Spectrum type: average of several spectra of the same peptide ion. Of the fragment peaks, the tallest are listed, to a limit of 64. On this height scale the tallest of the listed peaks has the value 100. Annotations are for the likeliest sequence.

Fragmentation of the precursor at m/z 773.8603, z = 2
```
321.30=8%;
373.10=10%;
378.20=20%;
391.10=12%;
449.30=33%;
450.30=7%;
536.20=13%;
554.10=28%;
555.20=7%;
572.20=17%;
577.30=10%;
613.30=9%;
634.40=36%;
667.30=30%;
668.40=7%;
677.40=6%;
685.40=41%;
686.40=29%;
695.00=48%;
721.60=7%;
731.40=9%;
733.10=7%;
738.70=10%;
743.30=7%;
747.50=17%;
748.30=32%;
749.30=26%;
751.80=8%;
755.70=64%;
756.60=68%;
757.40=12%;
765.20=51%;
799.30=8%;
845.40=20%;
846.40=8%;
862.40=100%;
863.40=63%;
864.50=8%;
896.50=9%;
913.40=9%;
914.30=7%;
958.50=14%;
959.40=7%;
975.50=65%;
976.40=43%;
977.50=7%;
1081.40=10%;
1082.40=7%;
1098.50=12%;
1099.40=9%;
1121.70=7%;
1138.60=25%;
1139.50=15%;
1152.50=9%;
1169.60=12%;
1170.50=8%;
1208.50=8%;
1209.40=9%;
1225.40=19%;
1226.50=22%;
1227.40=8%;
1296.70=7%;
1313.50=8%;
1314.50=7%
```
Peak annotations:
| m/z | ion |
|---|---|
| 321.30 | y3 |
| 378.20 | y4 |
| 449.30 | y5 |
| 577.30 | y6 |
| 634.40 | y7 |
| 748.30 | y8 |
| 862.40 | y9 |
| 975.50 | y10 |
| 1138.60 | y11 |
| 613.30 | y12++ |
| 695.00 | y13++ |
| 572.20 | b5 |
| 685.40 | b6 |
| 799.30 | b7 |
| 913.40 | b8 |
| 1098.50 | b10 |
| 1169.60 | b11 |
| 1226.50 | b12 |
| 1313.50 | b13 |
| 731.40 | y8-NH3 |
| 845.40 | y9-NH3 |
| 958.50 | y10-NH3 |
| 391.10 | b4-H2O |
| 667.30 | b6-H2O |
| 1081.40 | b10-NH3 |
| 1152.50 | b11-NH3 |
| 1296.70 | b13-NH3 |
| 765.20 | precursor-H2O++ |
| 450.30 | y5 isotope |
| 668.40 | b6-H2O isotope |
| 846.40 | y9-NH3 isotope |
| 863.40 | y9 isotope |
| 959.40 | y10-NH3 isotope |
| 976.40 | y10 isotope |
| 1082.40 | b10-NH3 isotope |
| 1099.40 | b10 isotope |
| 1139.50 | y11 isotope |
| 1170.50 | b11 isotope |
| 1227.40 | b12 isotope |
| 1314.50 | b13 isotope |
First choice: SAYSYINNGQAGSSK 99%
Molecular formula: C65H99N19O25 | Protein match: Uncharacterized protein C13E7.07 (SPBC13E7.07, Q9P6R3) | Organism: Schizosaccharomyces pombe | Residues the ladder does not order: S1-A2, S14-K15

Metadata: Derived from Schizosaccharomyces pombe. Fragmentation technique: CID. Fragment masses are of low resolution, good to about 0.5 m/z.